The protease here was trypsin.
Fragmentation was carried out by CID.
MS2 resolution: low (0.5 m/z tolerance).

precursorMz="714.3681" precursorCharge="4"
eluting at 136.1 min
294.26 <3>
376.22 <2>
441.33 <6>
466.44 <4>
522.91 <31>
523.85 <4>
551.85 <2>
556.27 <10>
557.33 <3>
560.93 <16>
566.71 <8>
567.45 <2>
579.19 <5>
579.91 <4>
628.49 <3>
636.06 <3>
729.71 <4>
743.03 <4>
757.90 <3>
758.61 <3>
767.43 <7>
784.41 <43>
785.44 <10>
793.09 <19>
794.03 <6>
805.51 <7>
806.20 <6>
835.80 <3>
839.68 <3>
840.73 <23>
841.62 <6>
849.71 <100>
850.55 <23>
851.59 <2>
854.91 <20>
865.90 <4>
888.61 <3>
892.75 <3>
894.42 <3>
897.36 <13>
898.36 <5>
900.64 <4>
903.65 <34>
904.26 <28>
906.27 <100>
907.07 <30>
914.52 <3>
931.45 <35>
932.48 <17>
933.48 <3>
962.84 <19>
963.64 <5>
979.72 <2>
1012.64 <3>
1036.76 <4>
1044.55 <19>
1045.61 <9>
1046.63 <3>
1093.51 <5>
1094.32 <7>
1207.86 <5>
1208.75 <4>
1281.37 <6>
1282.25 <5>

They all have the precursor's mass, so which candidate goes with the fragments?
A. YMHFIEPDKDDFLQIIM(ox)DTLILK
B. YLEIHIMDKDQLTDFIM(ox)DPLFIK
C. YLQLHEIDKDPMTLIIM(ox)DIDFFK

Option C, YLQLHEIDKDPMTLIIM(ox)DIDFFK. b and y ion matches: 7 for A, 4 for B and 27 for C.

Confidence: high, 99%
Annotation:
b14 2+: 849.71
b15 2+: 906.27
y6 or b6: 784.41
y7: 931.45
b22 3+: 903.65
y8 2+: 522.91
b14-H2O 2+: 840.73
b13 2+: 793.09
b16 2+: 962.84
y8: 1044.55
y7 isotope: 932.48
y4: 556.27
y8 isotope: 1045.61
b14 3+: 566.71
y3: 441.33
b18 2+: 1093.51
b20 2+: 1207.86
y4 isotope: 557.33
b8: 1012.64
y2: 294.26
y16 2+: 979.72